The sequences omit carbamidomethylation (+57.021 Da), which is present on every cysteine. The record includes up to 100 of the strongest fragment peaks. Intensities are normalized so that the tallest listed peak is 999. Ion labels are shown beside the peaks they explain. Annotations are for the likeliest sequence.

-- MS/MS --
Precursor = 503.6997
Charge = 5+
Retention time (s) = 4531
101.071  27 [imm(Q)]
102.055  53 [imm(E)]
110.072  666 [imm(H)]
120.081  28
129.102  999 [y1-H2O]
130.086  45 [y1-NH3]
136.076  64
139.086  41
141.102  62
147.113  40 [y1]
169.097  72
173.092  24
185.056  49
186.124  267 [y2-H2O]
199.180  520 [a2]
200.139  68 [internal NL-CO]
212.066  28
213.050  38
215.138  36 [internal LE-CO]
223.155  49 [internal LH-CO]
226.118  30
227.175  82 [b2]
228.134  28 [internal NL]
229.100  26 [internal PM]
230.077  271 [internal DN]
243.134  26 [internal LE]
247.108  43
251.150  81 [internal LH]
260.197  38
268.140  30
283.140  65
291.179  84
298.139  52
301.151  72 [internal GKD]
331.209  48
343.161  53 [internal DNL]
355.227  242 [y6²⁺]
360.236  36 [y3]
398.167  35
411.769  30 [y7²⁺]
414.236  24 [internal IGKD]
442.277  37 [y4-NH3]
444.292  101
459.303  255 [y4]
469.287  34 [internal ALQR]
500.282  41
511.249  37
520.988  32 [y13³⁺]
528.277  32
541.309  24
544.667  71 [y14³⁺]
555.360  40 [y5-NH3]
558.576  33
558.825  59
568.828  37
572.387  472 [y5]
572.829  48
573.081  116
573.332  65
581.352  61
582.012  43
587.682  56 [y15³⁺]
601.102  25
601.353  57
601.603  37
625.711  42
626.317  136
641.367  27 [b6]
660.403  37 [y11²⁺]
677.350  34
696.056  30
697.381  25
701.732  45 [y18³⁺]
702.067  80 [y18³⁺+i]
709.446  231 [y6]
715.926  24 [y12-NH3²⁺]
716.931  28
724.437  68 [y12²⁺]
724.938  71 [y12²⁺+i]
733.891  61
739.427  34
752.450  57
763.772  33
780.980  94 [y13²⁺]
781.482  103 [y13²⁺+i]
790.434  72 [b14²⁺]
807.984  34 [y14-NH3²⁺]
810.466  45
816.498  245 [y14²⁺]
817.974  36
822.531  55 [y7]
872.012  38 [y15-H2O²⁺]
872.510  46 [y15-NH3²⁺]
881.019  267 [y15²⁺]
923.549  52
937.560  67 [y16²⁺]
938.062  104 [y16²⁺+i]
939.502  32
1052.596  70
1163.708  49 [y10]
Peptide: IIGKDNLEALQRPMLLHLVRGK (99%)
Mods: none; Calculated monoisotopic mass: 2513.4628 Da; Precursor mass error: -0.3 ppm; Explained intensity: 73%; From protein: Microsomal triglyceride transfer protein large subunit (Mttp, O08601)

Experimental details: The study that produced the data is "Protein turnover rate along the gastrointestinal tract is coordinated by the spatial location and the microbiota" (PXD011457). The sample material stems from Mus musculus. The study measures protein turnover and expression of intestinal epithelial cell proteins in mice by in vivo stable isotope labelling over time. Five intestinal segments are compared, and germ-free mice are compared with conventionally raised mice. Conditions of this sample: fraction: SAX fraction pH 3. Peptides were generated by digestion with trypsin. Which fragmentation method? HCD.